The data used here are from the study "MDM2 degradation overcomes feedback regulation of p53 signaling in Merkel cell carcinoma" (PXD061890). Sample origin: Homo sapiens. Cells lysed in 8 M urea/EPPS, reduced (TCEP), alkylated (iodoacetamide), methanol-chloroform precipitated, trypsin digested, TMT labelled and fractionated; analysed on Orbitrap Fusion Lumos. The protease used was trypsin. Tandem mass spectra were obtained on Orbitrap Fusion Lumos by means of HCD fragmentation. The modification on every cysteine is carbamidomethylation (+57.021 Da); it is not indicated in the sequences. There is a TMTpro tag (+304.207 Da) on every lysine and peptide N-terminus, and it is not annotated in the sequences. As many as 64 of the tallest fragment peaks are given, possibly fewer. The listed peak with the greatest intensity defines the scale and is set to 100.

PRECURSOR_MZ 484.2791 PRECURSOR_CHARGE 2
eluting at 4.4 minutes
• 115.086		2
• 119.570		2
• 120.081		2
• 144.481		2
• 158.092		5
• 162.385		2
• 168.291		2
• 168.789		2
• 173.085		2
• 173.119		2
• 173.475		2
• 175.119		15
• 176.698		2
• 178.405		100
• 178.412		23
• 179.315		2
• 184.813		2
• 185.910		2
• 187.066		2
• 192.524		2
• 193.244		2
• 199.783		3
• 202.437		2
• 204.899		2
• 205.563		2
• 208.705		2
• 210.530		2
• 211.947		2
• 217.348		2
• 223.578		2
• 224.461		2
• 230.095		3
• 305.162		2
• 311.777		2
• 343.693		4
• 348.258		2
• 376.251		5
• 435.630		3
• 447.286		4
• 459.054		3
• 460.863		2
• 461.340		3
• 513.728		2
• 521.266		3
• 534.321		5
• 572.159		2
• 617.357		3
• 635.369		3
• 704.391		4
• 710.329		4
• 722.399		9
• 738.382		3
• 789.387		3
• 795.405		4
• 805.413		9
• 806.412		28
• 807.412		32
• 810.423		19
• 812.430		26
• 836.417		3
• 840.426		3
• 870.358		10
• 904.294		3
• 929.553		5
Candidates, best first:
1. AASTSAR (0.90)
Precursor mass error: +1.8 ppm; Backbone bonds with an ion: 6 of 6; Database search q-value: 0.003; Protein: Mitotic spindle assembly checkpoint protein MAD1 (MAD1L1, Q9Y6D9); Neutral mass: 966.544 Da
Labelled peaks:
158.092,y1-NH3
175.119,y1
348.258,a1
376.251,b1
447.286,b2
521.266,y5
534.321,b3
617.357,b4-H2O
635.369,b4
704.391,b5-H2O
722.399,b5